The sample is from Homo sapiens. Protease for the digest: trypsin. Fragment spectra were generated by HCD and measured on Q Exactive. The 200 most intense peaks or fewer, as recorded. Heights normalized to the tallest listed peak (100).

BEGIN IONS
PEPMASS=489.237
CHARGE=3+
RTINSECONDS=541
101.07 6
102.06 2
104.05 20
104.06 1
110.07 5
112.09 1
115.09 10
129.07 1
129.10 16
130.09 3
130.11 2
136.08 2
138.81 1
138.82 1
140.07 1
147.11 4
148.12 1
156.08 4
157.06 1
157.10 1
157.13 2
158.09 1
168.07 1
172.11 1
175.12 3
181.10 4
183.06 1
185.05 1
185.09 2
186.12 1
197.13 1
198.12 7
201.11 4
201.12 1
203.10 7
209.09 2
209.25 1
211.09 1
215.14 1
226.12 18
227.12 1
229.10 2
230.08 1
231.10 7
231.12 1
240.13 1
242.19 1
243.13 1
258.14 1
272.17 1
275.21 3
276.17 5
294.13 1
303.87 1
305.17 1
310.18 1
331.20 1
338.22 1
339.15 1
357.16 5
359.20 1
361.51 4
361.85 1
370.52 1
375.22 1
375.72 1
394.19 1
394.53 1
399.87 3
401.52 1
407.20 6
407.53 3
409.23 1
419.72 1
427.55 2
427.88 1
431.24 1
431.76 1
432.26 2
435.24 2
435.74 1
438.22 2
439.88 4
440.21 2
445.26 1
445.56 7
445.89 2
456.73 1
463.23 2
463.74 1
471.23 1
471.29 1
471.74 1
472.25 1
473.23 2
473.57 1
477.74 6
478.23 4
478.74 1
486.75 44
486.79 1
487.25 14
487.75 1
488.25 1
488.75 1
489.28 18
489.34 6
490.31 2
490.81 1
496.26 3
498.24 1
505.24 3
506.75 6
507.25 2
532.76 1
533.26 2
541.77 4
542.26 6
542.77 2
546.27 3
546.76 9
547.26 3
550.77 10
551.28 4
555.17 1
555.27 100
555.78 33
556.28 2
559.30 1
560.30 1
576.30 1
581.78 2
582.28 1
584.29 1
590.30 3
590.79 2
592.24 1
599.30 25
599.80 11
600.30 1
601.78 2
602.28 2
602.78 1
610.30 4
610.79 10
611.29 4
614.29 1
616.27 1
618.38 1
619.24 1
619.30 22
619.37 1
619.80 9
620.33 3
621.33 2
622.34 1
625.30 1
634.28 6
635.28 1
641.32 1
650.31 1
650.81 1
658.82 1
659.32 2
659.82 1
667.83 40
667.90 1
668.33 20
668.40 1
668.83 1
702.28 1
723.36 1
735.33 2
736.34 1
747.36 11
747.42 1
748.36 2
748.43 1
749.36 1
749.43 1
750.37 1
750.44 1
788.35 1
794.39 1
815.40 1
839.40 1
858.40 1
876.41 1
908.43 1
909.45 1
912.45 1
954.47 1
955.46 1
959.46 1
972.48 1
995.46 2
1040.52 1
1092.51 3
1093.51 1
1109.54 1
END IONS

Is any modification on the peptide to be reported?
Negative.

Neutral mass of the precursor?
Computed: 1464.689 Da. Method: (m/z − 1.00728) × 3.

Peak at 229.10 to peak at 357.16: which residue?
The spacing of 128.06 matches glutamine (Q), whose residue mass is 128.06.

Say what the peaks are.
156.08	y1 +H
409.23	y3 +PR
496.26	y4 +S
625.30	y5 +E
419.72	y7^2+ +GR
463.23	y8^2+ +S
506.75	y9^2+ +S
1109.54	y10 +P
555.27	y10^2+
370.52	y10^3+
619.30	y11^2+ +Q
667.83	y12^2+ +P
445.56	y12^3+
229.10	b2 +MP
357.16	b3 +Q
908.43	y8-NH3
995.46	y9-NH3
498.24	y9-NH3^2+
1092.51	y10-NH3
546.27	y10-H2O^2+
546.76	y10-NH3^2+
610.30	y11-H2O^2+
610.79	y11-NH3^2+
658.82	y12-H2O^2+
659.32	y12-NH3^2+
211.09	b2-H2O
339.15	b3-H2O
201.11	a2
157.10	int PS-CO
185.09	int PS
198.12	int PQ-CO
226.12	int PQ
614.29	int PSSGRE
101.07	imm Q
102.06	imm E
104.05	imm M
110.07	imm H
112.09	imm R-NH3
227.12	int PQ M+1
445.89	y12^3+ M+1
463.74	y8^2+ M+1
507.25	y9^2+ M+1
547.26	y10-NH3^2+ M+1
555.78	y10^2+ M+1
556.28	y10^2+ M+2
611.29	y11-NH3^2+ M+1
619.80	y11^2+ M+1
659.82	y12-NH3^2+ M+1
668.33	y12^2+ M+1
668.83	y12^2+ M+2
1093.51	y10-NH3 M+1

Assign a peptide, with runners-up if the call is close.
- MPQPSSGRESPRH (almost certain, 99%)